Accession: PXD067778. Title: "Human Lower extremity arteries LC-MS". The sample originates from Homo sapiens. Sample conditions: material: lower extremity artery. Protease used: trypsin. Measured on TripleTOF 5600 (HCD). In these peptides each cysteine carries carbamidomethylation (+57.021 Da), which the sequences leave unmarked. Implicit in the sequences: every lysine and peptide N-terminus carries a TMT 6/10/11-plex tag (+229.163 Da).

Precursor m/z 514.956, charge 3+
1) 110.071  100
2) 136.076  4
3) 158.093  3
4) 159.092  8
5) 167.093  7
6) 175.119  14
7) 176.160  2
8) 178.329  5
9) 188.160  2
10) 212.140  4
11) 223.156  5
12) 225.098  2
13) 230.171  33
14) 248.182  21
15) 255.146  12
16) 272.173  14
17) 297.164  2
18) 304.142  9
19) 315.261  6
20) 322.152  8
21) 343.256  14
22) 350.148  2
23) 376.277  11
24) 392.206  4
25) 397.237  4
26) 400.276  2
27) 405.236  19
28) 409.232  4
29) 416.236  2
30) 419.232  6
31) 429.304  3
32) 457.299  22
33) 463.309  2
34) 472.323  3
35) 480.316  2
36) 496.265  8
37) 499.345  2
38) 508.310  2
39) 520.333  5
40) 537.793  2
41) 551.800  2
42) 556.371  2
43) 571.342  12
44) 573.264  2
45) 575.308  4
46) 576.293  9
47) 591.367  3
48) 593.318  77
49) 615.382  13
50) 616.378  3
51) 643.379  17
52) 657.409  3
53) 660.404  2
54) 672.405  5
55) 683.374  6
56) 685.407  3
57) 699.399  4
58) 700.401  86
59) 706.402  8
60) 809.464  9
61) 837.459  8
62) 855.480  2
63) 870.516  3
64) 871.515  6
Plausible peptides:
1. LNWGHIPSHPR (99%)
Formula: C68[13C]4H108N21[15N]O16; Calculated mass: 1541.8418 Da; Protein: Basement membrane-specific heparan sulfate proteoglycan core protein (HSPG2, P98160); Protein positions: 442-452; Taxon: Homo sapiens
Ions assigned:
Imm-H	110.071
y_1-NH3	158.093
Imm-W	159.092
y_1	175.119
int SH	225.098
tag ion	230.171
y_2-NH3	255.146
y_2	272.173
y_5++	297.164
int PSH-H2O	304.142
a_1	315.261
int PSH	322.152
b_1	343.256
y_3-NH3	392.206
y_3	409.232
b_5++	419.232
a_2	429.304
b_2	457.299
y_4	496.265
y_5-H2O	575.308
y_5-NH3	576.293
y_5	593.318
a_3	615.382
b_3	643.379
a_4	672.405
b_4-NH3	683.374
b_4	700.401
y_6	706.402
a_5	809.464
b_5	837.459